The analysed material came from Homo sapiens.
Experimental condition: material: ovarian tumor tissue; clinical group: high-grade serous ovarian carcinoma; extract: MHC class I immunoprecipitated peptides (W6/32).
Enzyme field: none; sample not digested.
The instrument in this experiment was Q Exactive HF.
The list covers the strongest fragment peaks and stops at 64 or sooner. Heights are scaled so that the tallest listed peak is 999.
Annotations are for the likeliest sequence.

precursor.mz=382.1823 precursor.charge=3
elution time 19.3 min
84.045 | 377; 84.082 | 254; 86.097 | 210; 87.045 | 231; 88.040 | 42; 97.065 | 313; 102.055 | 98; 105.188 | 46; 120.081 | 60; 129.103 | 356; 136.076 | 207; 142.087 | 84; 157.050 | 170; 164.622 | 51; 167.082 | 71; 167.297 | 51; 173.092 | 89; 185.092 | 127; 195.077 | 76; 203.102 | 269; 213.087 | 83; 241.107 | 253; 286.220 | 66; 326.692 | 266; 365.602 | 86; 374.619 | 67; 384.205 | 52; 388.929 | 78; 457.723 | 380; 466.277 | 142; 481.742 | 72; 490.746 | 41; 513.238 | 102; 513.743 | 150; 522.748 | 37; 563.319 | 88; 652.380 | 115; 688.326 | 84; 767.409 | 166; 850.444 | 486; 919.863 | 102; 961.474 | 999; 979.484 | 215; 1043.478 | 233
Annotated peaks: 466.28 -> y3 +KRY; 652.38 -> y5 +SV; 326.69 -> y5(2+); 767.41 -> y6 +D; 384.21 -> y6(2+); 457.72 -> y7(2+) +M[Oxidation]; 1043.48 -> y8 +E; 850.44 -> y7-CH4SO; 979.48 -> y8-CH4SO; 513.24 -> y8-H2O(2+); 213.09 -> b2-H2O; 203.10 -> a2; 84.05 -> E-H2O immonium; 84.08 -> K-NH3 immonium; 88.04 -> D immonium; 102.06 -> E immonium; 136.08 -> Y immonium
Best candidate: TEM[Oxidation]DSVKRY
Est. probability: 99%
Molecular formula: C47H77N13O18S; Bonds covered: 5 of 8; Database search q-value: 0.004; Measured neutral mass: 1143.525 Da; Order taken from the database: S5-V6, K7-Y9